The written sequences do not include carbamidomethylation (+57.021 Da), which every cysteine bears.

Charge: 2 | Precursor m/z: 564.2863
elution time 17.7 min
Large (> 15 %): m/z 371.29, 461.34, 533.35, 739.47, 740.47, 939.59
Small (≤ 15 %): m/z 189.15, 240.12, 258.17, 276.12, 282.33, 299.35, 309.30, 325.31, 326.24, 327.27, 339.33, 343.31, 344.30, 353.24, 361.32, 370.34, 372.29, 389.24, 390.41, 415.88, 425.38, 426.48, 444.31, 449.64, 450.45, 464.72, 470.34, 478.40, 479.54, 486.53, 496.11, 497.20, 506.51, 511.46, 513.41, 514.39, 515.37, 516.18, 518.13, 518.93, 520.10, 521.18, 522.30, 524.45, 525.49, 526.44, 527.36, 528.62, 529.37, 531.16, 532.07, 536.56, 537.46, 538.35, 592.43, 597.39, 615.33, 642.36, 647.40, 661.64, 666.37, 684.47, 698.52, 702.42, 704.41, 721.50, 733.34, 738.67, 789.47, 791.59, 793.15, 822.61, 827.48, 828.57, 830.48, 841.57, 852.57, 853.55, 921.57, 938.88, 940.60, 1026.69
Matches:
* TSSLPESSPSK[Label:13C(6)15N(2)]	firm
PTMs: a heavy SILAC label on K11
Calculated mass: 1126.5597 Da
Taxon: Mus musculus
Precursor neutral mass: 1126.558 Da
Order not fixed by the main ion series: T1-S2, P9-K11
Marked peaks:
| m/z | ion |
|---|---|
| 189.15 | b2 |
| 258.17 | b3-H2O |
| 276.12 | b3 |
| 339.33 | y3 |
| 361.32 | a4 |
| 370.34 | y7++ |
| 371.29 | b4-H2O |
| 372.29 | b4-H2O iso1 |
| 389.24 | b4 |
| 390.41 | b4 iso1 |
| 426.48 | y4 |
| 461.34 | y9-H2O++ |
| 470.34 | y9++ |
| 513.41 | y5 |
| 514.39 | y5 iso1 |
| 642.36 | y6 |
| 739.47 | y7 |
| 740.47 | y7 iso1 |
| 852.57 | y8 |
| 853.55 | y8 iso1 |
| 939.59 | y9 |
| 940.60 | y9 iso1 |

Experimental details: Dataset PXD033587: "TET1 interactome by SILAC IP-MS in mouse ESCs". The specimen is from Mus musculus. The study asks whether TET1 has catalytic activity-independent functions at bivalent genes in mouse embryonic stem cells by mapping its protein interactome. FLAG-tagged TET1 immunoprecipitates were compared with empty-vector immunoprecipitates by SILAC, in two label-swapped biological replicates. Conditions of this sample: material: embryonic stem cells; silac mix: empty vector IP (light) vs Tet1 FLAG IP (heavy). Digestion of the proteins employed trypsin. For these measurements the instrument was LTQ Orbitrap Velos and fragmentation was done by CID. Fragments were measured at unit resolution, so match them within 0.5 m/z.